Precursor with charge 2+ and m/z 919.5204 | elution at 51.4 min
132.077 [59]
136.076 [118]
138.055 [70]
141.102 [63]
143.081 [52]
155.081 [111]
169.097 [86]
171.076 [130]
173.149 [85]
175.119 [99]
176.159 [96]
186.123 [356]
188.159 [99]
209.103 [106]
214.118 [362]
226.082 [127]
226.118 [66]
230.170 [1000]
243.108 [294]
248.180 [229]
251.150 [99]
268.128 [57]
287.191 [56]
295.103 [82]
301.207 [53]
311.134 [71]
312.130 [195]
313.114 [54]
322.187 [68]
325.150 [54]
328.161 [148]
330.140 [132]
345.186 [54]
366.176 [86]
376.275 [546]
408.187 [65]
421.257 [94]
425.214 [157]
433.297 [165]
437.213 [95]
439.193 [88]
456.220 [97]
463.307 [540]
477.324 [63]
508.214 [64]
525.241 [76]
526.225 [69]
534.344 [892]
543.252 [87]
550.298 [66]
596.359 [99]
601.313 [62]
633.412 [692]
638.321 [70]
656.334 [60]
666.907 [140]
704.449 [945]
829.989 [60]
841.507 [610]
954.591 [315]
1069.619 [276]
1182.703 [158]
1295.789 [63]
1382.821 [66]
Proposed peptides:
  NVNQSLLDLHAVASK(tmt), near certain
Theoretical neutral mass: 1837.0261 Da | Mass error: +0.1 ppm | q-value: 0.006 | Measured neutral mass: 1837.026 Da
Matched peaks: 230.170 [cleaved tag], 704.449 [y5], 534.344 [y3], 633.412 [y4], 841.507 [y6], 376.275 [y1], 463.307 [y2], 214.118 [b2], 186.123 [a2], 954.591 [y7], 243.108 [internal NQ], 1069.619 [y8], 312.130 [internal NQS-H2O], 1182.703 [y9], 328.161 [b3], 330.140 [internal NQS], 209.103 [internal HA], 251.150 [internal LH], 456.220 [b4], 437.213 [internal DLHA], 421.257 [internal LHAV], 439.193 [b4-NH3], 543.252 [b5], 366.176 [internal DLH], 525.241 [b5-H2O], 311.134 [b3-NH3], 638.321 [b6-H2O], 526.225 [b5-NH3], 322.187 [internal LHA], 1382.821 [y11], 1295.789 [y10], 656.334 [b6]

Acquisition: The sample originates from Haliotis discus hannai. Conditions of this sample: run type: fraction series; material: cerebral ganglion; time of day: 00:00 (group D) and 12:00 (group L) mixed in TMT set. Digestion was done with trypsin. Precursors were fragmented using HCD; instrument: LTQ FT.